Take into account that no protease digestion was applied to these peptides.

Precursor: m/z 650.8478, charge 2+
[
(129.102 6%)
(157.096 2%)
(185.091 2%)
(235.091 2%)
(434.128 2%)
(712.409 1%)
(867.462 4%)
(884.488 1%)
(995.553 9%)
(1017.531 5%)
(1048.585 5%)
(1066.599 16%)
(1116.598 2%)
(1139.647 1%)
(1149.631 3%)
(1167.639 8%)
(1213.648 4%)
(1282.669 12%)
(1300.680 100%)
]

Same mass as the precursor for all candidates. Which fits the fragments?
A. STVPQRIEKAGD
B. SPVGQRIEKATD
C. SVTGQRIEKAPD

The answer is B, SPVGQRIEKATD. Looking at matched b and y ions, we get 2 for A, 9 for B and 2 for C.

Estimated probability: 0.99
Peaks accounted for: 235.091 -> y(2), 1017.531 -> y(9), 1116.598 -> y(10), 1213.648 -> y(11), 185.091 -> b(2), 867.462 -> b(8), 995.553 -> b(9), 1066.599 -> b(10), 1167.639 -> b(11), 1048.585 -> b(10)-H2O, 1149.631 -> b(11)-H2O, 157.096 -> a(2), 1139.647 -> a(11), 1300.680 -> precursor